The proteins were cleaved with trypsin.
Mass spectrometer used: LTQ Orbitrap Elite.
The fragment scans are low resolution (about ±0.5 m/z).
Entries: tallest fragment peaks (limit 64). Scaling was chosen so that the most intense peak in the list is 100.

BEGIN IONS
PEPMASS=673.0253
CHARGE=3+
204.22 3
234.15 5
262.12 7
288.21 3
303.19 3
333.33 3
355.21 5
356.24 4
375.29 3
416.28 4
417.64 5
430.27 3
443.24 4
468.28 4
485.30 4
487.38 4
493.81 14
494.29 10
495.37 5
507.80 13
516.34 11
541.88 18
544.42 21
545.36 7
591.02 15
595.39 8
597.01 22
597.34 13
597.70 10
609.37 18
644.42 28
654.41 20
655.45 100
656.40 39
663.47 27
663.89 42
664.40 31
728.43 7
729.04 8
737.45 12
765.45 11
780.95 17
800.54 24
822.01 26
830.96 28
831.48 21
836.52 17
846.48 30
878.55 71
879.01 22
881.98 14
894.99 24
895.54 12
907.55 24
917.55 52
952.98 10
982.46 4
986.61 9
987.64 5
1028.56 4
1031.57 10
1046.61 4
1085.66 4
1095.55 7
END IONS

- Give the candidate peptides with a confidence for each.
  NFLDRTGNLWQQGALVGK - very strong

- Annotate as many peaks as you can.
  204.22 is y2 | 234.15 is a2 | 262.12 is b2 | 303.19 is y3 | 375.29 is b3 | 416.28 is y4 | 487.38 is y5 | 493.81 is y9²⁺ | 516.34 is b9²⁺ | 544.42 is y6 | 545.36 is y6 M+1 | 609.37 is b10²⁺ | 654.41 is y7-H2O | 655.45 is y7-NH3 | 656.40 is y7-NH3 M+1 | 664.40 is b11-H2O²⁺ | 728.43 is b12-H2O²⁺ | 737.45 is b12²⁺ | 800.54 is y8 | 822.01 is y15²⁺ | 878.55 is y16²⁺ | 907.55 is b16²⁺ | 986.61 is y9 | 987.64 is y9 M+1 | 1031.57 is b9

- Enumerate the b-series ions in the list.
  b2, b3, b9, b10, b12 and b16.

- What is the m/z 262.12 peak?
  At m/z 262.12 the ion is b2, which denotes the first 2 residues (NF), charge 1+.